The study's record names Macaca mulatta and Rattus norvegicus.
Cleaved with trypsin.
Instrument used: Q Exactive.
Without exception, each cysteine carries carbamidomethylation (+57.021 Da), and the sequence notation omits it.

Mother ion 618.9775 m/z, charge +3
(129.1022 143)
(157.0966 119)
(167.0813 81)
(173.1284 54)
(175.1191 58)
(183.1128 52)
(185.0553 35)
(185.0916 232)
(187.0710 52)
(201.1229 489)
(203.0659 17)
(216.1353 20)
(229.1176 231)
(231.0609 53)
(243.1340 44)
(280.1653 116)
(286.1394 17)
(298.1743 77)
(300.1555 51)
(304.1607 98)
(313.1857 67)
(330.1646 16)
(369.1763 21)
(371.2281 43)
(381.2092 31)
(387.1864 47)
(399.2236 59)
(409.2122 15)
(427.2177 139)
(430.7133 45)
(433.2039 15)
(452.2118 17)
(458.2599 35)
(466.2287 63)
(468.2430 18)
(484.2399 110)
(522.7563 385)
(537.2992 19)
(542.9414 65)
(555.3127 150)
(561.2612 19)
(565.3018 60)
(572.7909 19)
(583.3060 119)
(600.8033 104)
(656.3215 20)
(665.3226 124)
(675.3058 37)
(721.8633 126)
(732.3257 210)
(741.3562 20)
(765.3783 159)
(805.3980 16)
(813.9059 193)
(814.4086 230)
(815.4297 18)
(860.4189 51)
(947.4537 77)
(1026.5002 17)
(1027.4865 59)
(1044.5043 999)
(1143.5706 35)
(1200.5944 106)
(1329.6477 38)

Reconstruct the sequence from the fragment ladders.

The precursor ion at m/z 618.9775 carries charge 3+, so its neutral mass is 1853.911 Da.

y ladder, read from the C-terminal end, beginning with water plus a proton (19.018):
y1 175.1191: +156.1013 = R
y2 304.1607: +129.0416 = E
y3 433.2039: +129.0432 = E
y4 561.2612: +128.0573 = Q
y5 675.3058: +114.0446 = N
y6 732.3257: +57.0199 = G
y7 860.4189: +128.0932 = K
y8 947.4537: +87.0348 = S
y9 1044.5043: +97.0506 = P
y10 1143.5706: +99.0663 = V
y11 1200.5944: +57.0238 = G
y12 1329.6477: +129.0533 = E
From the last y ion to the whole peptide (MH+): 525.27 = a stretch that the mass alone does not identify

Putting the steps together: [525.27]EGVPSKGNQEER. This is not a full sequence.

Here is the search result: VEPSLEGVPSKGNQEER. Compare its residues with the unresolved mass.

VEPSL accounts for the 525.27 gap (calc. 525.280).
Peptide mass: 1853.912 Da (calculated).

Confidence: confident
Interpreted peaks: 129.10 = int. GV-CO | 157.10 = int. GV | 167.08 = int. PS-H2O | 175.12 = y1 | 185.09 = int. PS | 187.07 = int. EG | 201.12 = a2 | 216.14 = int. SK | 229.12 = b2 | 243.13 = int. LE | 286.14 = int. EGV | 298.17 = a3 | 300.16 = int. LEG | 304.16 = y2 | 313.19 = int. PSK | 330.16 = int. SLE | 387.19 = int. SLEG | 399.22 = int. LEGV | 427.22 = int. EPSL | 430.71 = y7^2 | 433.20 = y3 | 484.24 = int. PSLEG | 522.76 = y9^2 | 542.94 = y15^3 | 561.26 = y4 | 583.31 = int. PSLEGV | 600.80 = y11^2 | 656.32 = y12-H2O^2 | 665.32 = y12^2 | 675.31 = y5 | 721.86 = y13^2 | 732.33 = y6 | 765.38 = y14^2 | 805.40 = y15-NH3^2 | 813.91 = y15^2 | 814.41 = y15^2 isotope | 860.42 = y7 | 947.45 = y8 | 1026.50 = y9-H2O | 1027.49 = y9-NH3 | 1044.50 = y9 | 1143.57 = y10 | 1200.59 = y11 | 1329.65 = y12